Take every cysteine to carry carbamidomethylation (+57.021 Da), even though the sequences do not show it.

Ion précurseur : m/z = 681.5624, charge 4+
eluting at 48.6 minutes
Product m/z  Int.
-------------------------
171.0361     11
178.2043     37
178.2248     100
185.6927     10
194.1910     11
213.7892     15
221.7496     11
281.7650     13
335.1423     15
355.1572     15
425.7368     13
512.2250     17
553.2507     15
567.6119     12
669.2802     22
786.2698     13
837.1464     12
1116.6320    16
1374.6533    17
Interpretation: TACHQAPEQVQVLSSK[GG]SHQNNMD
P(correct): 0.60
Alternative assignments: none in contention
Marked peaks: 567.6119 y14+++; 669.2802 b6; 335.1423 b6++; 512.2250 b9++; 553.2507 b10-NH3++

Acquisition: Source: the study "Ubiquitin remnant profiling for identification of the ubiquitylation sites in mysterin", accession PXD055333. Biological source: Homo sapiens. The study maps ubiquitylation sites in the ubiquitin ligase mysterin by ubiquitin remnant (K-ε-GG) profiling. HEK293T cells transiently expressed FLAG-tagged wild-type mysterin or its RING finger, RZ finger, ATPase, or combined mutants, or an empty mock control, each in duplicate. Experimental condition: strain: HEK293T; material: cells; genotype: mysterin RING finger and RZ finger mutant (H4014N/H4509A) overexpression; extract: K-ε-GG ubiquitin remnant peptide enrichment. The proteins had been digested by trypsin. Data were collected with HCD fragmentation on Orbitrap Fusion Lumos.